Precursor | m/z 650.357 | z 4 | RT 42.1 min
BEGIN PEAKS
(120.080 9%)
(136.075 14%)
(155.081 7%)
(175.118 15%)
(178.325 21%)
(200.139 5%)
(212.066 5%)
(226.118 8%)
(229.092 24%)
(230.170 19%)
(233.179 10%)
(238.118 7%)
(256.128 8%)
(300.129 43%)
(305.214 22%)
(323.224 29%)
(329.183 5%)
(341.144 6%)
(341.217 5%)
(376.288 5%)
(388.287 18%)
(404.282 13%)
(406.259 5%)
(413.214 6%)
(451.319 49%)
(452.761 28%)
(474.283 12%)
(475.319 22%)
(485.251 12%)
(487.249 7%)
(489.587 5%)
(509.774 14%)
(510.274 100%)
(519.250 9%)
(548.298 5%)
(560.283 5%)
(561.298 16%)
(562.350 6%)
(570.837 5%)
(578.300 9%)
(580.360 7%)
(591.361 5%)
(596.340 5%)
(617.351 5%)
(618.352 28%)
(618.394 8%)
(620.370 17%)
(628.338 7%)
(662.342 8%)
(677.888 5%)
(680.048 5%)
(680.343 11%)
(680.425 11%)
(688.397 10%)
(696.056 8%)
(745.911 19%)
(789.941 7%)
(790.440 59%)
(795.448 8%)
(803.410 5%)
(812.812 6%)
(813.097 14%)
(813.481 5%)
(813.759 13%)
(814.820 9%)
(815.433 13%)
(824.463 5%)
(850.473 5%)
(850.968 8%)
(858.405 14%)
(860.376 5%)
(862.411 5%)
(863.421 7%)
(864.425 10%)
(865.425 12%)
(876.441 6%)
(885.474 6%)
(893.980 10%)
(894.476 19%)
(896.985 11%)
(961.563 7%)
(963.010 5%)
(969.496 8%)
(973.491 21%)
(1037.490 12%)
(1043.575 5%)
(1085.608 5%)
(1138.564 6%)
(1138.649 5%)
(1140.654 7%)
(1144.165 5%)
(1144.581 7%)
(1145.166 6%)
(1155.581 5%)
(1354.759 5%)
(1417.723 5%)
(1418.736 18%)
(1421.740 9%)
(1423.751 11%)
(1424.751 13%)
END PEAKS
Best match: (tmtpro)-TQRVDDPQDVFK(tmtpro)PTTSR
Conf.: 0.99
Could also be: nothing close
Modifications: a TMTpro tag on the N-terminus and a TMTpro tag on K12 | Calculated monoisotopic mass: 2597.4059 Da | Intensity explained: 26% | Protein match: SUN domain-containing protein 1 (SUN1, O94901) | Residues: 329-345 | Protein's organism: Homo sapiens | Order not fixed by the main ion series: Q2-D5, P7-Q8, P13-S16
Fragment assignments:
120.080  imm. F
175.118  y1
305.214  cleaved tag
341.144  int DPQ
406.259  b1
452.761  b5²⁺
510.274  b6²⁺
561.298  y5
570.837  y7²⁺
620.370  y8²⁺
677.888  y9²⁺
680.048  b12³⁺
680.343  b9²⁺
790.440  y11²⁺
803.410  b11²⁺
1354.759  y9

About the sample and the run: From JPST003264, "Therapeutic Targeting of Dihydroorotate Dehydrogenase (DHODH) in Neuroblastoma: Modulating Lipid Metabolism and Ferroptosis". Derived from Homo sapiens. The study tests whether the multi-kinase inhibitor Regorafenib acts through DHODH inhibition in neuroblastoma. Proteomes of SK-N-BE(2)C cells treated with Regorafenib or DMSO were compared with DHODH shRNA knockdown and LacZ control cells, three biological replicates each. All samples were multiplexed in one TMTpro 18-plex set and fractionated. Conditions of this sample: strain: SK-N-BE(2)C; material: cells; medium: DMEM with 10% fetal bovine serum; mixed conditions: Regorafenib vs DMSO vehicle, DHODH shRNA knockdown vs LacZ control; fraction: fraction 7. The protease here was trypsin. Mass spectrometer: Orbitrap Fusion Lumos. Fragmentation method: HCD.